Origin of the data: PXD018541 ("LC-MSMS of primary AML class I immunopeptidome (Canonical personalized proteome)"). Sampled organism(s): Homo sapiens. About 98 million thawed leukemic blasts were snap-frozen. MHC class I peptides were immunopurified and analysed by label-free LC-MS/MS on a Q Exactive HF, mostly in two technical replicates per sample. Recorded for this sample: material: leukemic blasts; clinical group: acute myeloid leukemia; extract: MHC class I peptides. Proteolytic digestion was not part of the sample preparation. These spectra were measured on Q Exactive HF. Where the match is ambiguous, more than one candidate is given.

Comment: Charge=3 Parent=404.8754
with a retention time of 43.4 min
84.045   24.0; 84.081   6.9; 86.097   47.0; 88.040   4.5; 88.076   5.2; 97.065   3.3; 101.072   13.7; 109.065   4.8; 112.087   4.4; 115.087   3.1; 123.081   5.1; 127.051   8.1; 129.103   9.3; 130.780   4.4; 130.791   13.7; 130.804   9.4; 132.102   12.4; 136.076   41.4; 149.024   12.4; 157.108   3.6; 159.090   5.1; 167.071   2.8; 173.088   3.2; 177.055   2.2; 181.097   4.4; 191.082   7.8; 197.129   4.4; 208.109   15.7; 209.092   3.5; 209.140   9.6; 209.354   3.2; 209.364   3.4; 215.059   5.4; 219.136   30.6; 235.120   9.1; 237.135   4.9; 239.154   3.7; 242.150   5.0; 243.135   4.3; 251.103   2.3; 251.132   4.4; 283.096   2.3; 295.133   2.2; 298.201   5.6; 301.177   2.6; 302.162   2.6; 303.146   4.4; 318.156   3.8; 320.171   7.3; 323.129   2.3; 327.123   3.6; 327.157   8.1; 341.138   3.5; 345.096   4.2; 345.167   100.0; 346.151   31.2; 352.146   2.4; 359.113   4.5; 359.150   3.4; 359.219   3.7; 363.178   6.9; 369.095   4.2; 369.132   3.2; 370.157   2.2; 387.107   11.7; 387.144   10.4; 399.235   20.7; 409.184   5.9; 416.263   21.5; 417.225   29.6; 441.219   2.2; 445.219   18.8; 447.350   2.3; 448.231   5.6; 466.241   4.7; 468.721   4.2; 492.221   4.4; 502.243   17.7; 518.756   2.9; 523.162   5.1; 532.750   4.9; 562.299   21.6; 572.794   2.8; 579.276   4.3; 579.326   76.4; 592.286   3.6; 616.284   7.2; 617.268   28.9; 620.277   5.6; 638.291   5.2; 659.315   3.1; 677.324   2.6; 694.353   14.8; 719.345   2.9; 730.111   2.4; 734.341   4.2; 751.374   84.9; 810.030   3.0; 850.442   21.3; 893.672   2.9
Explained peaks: 132.102 (y1 +L), 416.263 (y3 +RQ), 579.326 (y4 +Y), 694.353 (y5 +D), 751.374 (y6 +G), 850.442 (y7 +V), 363.178 (b3 +QPH), 242.150 (y2-H2O), 243.135 (y2-NH3), 399.235 (y3-NH3), 562.299 (y4-NH3), 677.324 (y5-NH3), 734.341 (y6-NH3), 208.109 (b2-H2O), 209.092 (b2-NH3), 345.167 (b3-H2O), 346.151 (b3-NH3), 173.088 (b3-H2O^2+), 445.219 (b4-NH3), 502.243 (b5-NH3), 251.132 (b5-H2O^2+), 616.284 (b6-H2O), 617.268 (b6-NH3), 468.721 (b8-NH3^2+), 532.750 (b9-NH3^2+), 101.072 (a1), 209.140 (int. HV-CO), 235.120 (int. PH), 237.135 (int. HV), 320.171 (int. YR), 409.184 (int. HVGD), 448.231 (int. YRQ), 492.221 (int. GDYR), 84.045 (imm(Q-NH3)), 86.097 (imm(L/I)), 88.040 (imm(D)), 112.087 (imm(R-NH3)), 136.076 (imm(Y))
Best candidate: QPHVGDYRQL, 99%
Modified residues: none
Monoisotopic mass: 1211.6047 Da
Share of listed intensity explained: 68%
Bond coverage: 6 of 9
Protein: Proteasome activator complex subunit 1 (PSME1, Q06323)
Precursor neutral mass: 1211.604 Da
Order not fixed by the main ion series: Q1-H3, R8-Q9